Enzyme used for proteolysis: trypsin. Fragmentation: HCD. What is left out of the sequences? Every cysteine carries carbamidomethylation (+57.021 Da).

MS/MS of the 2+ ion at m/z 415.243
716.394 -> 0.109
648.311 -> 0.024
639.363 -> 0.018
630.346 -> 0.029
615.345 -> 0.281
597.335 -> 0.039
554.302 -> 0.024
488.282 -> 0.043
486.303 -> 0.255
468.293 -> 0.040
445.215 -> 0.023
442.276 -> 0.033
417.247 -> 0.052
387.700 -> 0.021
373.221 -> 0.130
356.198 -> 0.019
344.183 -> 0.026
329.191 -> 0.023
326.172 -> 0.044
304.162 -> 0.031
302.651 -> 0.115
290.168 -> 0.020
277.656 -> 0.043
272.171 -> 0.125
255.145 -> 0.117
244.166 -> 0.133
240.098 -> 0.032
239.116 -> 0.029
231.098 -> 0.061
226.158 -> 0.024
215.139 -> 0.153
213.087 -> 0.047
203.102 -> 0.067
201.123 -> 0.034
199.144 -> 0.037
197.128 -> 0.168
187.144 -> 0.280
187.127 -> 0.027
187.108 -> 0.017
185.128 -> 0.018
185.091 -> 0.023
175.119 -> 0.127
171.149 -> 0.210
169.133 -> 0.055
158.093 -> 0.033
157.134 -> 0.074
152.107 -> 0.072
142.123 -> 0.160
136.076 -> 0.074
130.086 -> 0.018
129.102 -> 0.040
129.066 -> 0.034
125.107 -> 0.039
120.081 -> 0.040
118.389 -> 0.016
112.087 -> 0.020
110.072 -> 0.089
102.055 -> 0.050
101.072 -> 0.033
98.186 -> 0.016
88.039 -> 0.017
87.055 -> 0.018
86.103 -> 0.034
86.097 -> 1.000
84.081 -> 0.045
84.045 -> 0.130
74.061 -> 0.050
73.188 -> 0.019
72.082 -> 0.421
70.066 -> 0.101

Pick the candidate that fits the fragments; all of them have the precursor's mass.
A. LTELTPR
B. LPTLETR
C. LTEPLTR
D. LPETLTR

It is A, LTELTPR. Ion types: b and y; matched: 8 for A, 2 for B, 6 for C and 2 for D.

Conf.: 0.99
Annotation: 70.07 [immonium P] | 74.06 [immonium T] | 84.05 [immonium E-18] | 86.10 [immonium L/I] | 102.06 [immonium E] | 112.09 [immonium R-17] | 158.09 [y1-17] | 175.12 [y1] | 187.14 [a2] | 197.13 [b2-18] | 203.10 [int(TE-28)] | 213.09 [int(TE-18)] | 215.14 [b2] | 231.10 [int(TE)] | 255.15 [y2-17] | 272.17 [y2] | 326.17 [b3-18] | 344.18 [b3] | 373.22 [y3] | 468.29 [y4-18] | 486.30 [y4] | 597.34 [y5-18] | 615.35 [y5] | 716.39 [y6]